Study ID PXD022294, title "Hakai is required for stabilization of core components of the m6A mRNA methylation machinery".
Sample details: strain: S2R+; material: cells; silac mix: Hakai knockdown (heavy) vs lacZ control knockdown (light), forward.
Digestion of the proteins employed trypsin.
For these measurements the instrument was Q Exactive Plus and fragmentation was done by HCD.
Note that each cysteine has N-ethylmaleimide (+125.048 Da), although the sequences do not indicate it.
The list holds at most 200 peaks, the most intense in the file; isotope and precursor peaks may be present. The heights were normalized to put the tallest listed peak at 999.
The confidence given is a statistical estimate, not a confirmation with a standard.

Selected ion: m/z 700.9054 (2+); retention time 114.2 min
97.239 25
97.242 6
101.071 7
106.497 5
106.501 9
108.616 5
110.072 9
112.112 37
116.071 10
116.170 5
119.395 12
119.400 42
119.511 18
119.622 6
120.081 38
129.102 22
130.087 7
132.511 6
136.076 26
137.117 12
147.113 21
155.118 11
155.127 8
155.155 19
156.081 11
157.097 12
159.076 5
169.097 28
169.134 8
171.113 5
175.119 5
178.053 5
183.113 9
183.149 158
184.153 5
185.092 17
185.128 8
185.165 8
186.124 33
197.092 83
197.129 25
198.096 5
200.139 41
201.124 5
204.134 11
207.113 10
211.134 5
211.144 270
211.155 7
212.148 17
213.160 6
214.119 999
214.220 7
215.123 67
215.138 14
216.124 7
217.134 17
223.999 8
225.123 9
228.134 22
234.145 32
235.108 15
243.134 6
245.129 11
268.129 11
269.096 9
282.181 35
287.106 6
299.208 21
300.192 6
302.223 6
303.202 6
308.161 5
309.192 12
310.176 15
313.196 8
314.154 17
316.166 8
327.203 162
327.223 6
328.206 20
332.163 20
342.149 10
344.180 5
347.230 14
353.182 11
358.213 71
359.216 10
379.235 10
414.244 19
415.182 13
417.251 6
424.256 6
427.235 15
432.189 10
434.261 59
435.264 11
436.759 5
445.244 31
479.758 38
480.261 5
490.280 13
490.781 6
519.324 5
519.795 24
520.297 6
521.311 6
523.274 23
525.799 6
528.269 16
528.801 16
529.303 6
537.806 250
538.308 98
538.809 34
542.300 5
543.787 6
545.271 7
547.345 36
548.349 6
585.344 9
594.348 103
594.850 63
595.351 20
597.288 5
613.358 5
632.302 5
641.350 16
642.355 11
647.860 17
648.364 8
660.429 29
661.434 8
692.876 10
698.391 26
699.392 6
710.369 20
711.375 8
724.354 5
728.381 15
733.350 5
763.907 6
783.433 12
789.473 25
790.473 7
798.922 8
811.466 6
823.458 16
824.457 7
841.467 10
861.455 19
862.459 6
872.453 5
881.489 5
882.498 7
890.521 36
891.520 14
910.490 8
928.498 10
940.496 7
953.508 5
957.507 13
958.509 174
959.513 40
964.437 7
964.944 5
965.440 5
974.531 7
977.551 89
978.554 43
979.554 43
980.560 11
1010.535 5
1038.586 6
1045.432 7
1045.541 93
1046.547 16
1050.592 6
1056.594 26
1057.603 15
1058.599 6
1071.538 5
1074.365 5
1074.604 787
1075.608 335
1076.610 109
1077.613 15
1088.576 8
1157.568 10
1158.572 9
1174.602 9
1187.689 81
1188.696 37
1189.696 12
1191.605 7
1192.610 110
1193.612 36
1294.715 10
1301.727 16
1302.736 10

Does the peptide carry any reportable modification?
Modifications to report: none.

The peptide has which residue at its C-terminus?
K (lysine).

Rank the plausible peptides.
VNLPSTEILSLSK
Est. probability: 0.99

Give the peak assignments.
y1-H2O 129.102 | y1-NH3 130.087 | y1 147.113 | internal PS-CO 157.097 | internal LS-H2O 183.113 | internal LP-CO 183.149 | internal LP-CO 13C 184.153 | internal PS 185.092 | a2 186.124 | b2-NH3 197.092 | b2-NH3 13C 198.096 | internal NL-CO 200.139 | internal LS 201.124 | internal LP 211.144 | internal LP 13C 212.148 | b2 214.119 | b2 13C 215.123 | internal EI-CO 215.138 | b2 13C2 216.124 | internal EI-H2O 225.123 | internal NL 228.134 | y2 234.145 | internal EI 243.134 | a3 299.208 | b3-H2O 309.192 | b3-NH3 310.176 | b3 327.203 | b3 13C 328.206 | internal TEI 344.180 | y3 347.230 | internal PSTE 415.182 | b4 424.256 | y4 434.261 | y4 13C 435.264 | y8-H2O²⁺ 436.759 | internal PSTEI 528.269 | y10-H2O²⁺ 528.801 | y10-H2O²⁺ 13C 529.303 | y10²⁺ 537.806 | y10²⁺ 13C 538.308 | y10²⁺ 13C2 538.809 | y5 547.345 | y5 13C 548.349 | y11-H2O²⁺ 585.344 | y11²⁺ 594.348 | y11²⁺ 13C 594.850 | y11²⁺ 13C2 595.351 | internal PSTEIL 641.350 | internal PSTEIL 13C 642.355 | y6 660.429 | y6 13C 661.434 | b7-NH3 724.354 | y7 789.473 | y7 13C 790.473 | y8 890.521 | y8 13C 891.520 | y9 977.551 | y9 13C 978.554 | y9 13C2 979.554 | y9 13C3 980.560 | y10-H2O 1056.594 | y10-H2O 13C 1057.603 | y10-H2O 13C2 1058.599 | y10 1074.604 | y10 13C 1075.608 | y10 13C2 1076.610 | y10 13C3 1077.613 | y11 1187.689 | y11 13C 1188.696 | y11 13C2 1189.696 | y12 1301.727 | y12 13C 1302.736

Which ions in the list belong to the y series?
y1, y2, y3, y4, y5, y6, y7, y8, y9, y10, y11 and y12.

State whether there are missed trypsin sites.
None.

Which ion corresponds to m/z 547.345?
mz=547.345; ion=y5; description=the last 5 residues (LSLSK), charge 1+